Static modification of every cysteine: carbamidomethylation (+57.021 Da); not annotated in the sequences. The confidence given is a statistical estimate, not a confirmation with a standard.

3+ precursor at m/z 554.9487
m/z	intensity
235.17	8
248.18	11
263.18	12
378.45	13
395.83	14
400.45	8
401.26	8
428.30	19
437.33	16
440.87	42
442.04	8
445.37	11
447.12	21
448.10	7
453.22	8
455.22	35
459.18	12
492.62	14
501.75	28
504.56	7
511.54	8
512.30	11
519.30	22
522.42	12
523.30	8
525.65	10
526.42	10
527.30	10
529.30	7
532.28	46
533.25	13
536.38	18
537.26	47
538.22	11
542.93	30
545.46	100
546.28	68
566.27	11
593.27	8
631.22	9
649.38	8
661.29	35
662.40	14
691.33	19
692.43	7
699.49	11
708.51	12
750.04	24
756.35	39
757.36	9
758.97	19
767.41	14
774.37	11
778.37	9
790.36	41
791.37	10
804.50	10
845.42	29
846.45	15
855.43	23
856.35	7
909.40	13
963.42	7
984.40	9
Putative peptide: EVRPEYVEEGQVTK (0.99)
Theoretical neutral mass: 1661.8261 Da | Error: -1.1 ppm | Intensity explained: 32% | Bond coverage: 6 of 13
Assigned peaks:
m/z 532.28: y5
m/z 790.36: y7
m/z 756.35: b6-H2O
m/z 661.29: y6
m/z 501.75: b8++
m/z 428.30: b7-H2O++
m/z 437.33: b7++
m/z 767.41: y13++
m/z 395.83: y7++
m/z 662.40: y6 M+1
m/z 533.25: y5 M+1
m/z 708.51: b12++
m/z 248.18: y2
m/z 774.37: b6
m/z 445.37: y8++
m/z 566.27: b9++
m/z 699.49: b12-H2O++
m/z 791.37: y7 M+1
m/z 757.36: b6-H2O M+1
m/z 593.27: b5-H2O

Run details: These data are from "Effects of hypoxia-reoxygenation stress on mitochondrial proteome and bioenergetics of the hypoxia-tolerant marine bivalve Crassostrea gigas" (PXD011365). Source organism: Magallana gigas. Recorded for this sample: material: gill mitochondria; extract: phosphoprotein-enriched mitochondrial proteins. The sample was digested using trypsin. Low-resolution MS/MS; allow 0.5 m/z on fragment masses.